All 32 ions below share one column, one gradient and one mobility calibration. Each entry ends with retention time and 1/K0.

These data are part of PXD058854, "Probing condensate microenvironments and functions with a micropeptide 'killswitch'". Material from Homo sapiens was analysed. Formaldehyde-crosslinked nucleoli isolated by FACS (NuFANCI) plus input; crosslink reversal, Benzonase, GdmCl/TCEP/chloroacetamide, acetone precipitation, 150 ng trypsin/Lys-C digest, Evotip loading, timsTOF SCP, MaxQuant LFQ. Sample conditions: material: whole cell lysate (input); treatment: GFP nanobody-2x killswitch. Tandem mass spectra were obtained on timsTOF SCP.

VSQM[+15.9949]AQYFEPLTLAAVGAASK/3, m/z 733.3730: 50.4 min, 1/K0 1.017
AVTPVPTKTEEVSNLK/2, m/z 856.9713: 24.6 min, 1/K0 1.092
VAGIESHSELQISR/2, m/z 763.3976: 25.1 min, 1/K0 1.039
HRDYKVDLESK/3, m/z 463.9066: 13.9 min, 1/K0 0.761
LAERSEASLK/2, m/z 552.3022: 12.7 min, 1/K0 0.924
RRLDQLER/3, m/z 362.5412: 12.9 min, 1/K0 0.703
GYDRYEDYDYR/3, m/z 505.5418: 20.3 min, 1/K0 0.780
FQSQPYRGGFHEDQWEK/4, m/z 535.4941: 25.1 min, 1/K0 0.858
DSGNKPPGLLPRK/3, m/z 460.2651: 17.8 min, 1/K0 0.776
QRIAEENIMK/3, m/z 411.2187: 18.9 min, 1/K0 0.765
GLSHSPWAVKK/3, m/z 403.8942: 17.5 min, 1/K0 0.689
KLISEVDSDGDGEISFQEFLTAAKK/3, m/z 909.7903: 46.8 min, 1/K0 1.098
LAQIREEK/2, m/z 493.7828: 12.3 min, 1/K0 0.861
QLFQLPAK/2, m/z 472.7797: 36.2 min, 1/K0 0.804
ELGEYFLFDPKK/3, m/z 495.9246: 43.5 min, 1/K0 0.789
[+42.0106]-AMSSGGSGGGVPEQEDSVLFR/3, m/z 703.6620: 42.4 min, 1/K0 0.979
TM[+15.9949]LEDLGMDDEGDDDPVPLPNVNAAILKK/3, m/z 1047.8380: 49.3 min, 1/K0 1.059
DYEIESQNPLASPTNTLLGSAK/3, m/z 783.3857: 46.1 min, 1/K0 0.935
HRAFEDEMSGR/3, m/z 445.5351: 14.5 min, 1/K0 0.763
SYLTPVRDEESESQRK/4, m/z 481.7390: 18.0 min, 1/K0 0.799
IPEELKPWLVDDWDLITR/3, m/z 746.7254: 58.3 min, 1/K0 0.897
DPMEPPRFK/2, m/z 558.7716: 23.7 min, 1/K0 0.880
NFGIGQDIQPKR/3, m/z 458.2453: 26.1 min, 1/K0 0.776
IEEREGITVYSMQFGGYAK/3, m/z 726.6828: 39.1 min, 1/K0 0.961
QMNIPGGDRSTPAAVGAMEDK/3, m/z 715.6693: 29.5 min, 1/K0 0.880
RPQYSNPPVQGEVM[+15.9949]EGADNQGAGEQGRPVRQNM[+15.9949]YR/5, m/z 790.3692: 25.2 min, 1/K0 0.988
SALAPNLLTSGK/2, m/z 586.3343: 33.9 min, 1/K0 0.906
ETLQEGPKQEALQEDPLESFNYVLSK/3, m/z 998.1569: 50.2 min, 1/K0 1.028
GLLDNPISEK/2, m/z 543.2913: 33.4 min, 1/K0 0.878
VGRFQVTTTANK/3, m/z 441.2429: 17.7 min, 1/K0 0.757
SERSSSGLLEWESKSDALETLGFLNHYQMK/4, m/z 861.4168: 51.1 min, 1/K0 1.051
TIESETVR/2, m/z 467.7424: 14.1 min, 1/K0 0.808